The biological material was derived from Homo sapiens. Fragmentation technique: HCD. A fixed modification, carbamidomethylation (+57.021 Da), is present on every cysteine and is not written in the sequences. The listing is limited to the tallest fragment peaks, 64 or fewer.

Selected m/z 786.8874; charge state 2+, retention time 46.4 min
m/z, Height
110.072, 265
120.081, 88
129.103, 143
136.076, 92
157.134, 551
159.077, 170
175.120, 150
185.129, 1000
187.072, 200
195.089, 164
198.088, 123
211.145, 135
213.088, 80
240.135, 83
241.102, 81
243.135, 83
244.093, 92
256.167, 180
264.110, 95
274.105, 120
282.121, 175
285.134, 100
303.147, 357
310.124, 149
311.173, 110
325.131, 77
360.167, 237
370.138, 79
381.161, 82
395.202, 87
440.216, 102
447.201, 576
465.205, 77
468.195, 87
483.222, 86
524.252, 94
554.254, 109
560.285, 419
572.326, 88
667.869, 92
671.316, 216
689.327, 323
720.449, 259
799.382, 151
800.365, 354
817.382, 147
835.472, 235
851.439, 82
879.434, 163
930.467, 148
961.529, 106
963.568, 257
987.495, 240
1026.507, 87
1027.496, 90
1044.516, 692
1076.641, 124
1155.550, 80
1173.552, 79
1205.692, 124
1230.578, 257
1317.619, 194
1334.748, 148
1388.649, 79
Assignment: LAASGEGGLQELSGHF
Chance of being right: 0.99
Mods: none | Elemental formula: C68H105N19O24 | Theoretical neutral mass: 1571.7580 Da | Error: +1.4 ppm | Explained intensity: 68% | Backbone bonds with an ion: 13 of 15 | From protein: Drebrin (DBN1, Q16643) | Organism: Homo sapiens | Neutral mass: 1571.760 Da | Stretches of unproven order: L1-A2, H15-F16
Fragment assignments:
110.072,imm. H
120.081,imm. F
157.134,a2
159.077,int AS
185.129,b2
187.072,int GE
195.089,int GH
243.135,int EL
244.093,int GEG
256.167,b3
264.110,int SGH-H2O
274.105,int SGE
282.121,int SGH
285.134,y2-H2O
303.147,y2
360.167,y3
447.201,y4
560.285,y5
671.316,y6-H2O
689.327,y6
799.382,y7-H2O
800.365,y7-NH3
817.382,y7
930.467,y8
987.495,y9
1026.507,y10-H2O
1027.496,y10-NH3
1044.516,y10
1155.550,y11-H2O
1173.552,y11
1230.578,y12
1317.619,y13
1388.649,y14